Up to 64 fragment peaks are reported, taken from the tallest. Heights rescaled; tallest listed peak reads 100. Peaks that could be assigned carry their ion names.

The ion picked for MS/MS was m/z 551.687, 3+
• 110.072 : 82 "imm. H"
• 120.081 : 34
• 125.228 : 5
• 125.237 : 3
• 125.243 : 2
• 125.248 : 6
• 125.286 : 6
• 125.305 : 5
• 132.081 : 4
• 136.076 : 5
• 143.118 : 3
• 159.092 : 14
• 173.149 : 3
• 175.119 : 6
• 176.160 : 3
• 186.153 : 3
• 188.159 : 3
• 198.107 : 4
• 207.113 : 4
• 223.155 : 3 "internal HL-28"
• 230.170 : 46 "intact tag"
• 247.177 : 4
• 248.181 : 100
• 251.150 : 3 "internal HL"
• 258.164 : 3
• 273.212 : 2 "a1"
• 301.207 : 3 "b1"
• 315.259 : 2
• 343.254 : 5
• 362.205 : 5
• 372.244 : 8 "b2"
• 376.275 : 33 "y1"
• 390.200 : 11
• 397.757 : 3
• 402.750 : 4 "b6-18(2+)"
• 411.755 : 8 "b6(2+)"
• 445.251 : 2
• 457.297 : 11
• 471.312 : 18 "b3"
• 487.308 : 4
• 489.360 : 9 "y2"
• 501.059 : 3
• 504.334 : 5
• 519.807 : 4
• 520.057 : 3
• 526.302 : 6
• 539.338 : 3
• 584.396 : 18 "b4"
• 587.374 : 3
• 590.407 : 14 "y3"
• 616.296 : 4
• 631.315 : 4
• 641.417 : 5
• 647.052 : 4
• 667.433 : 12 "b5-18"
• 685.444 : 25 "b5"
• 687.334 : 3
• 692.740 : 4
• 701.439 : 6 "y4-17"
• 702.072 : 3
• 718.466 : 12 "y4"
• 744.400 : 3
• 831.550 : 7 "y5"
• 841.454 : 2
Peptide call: (tmt)-AAVITHLQTLK(tmt) (0.99)
Modified residues: a TMT 6/10/11-plex tag on the N-terminus and a TMT 6/10/11-plex tag on K11
Elemental formula: C70[13C]8H135N17[15N]2O19
Calculated monoisotopic mass: 1652.0391 Da
Matched intensity: 50%
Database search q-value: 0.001
Taxon: Gadus morhua
Measured neutral mass: 1652.039 Da
Stretches of unproven order: none

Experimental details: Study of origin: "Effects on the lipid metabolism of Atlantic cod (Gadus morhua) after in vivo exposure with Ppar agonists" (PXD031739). The sample material stems from Gadus morhua. The digestion used trypsin. Tandem mass spectra were obtained on Q Exactive by means of HCD fragmentation.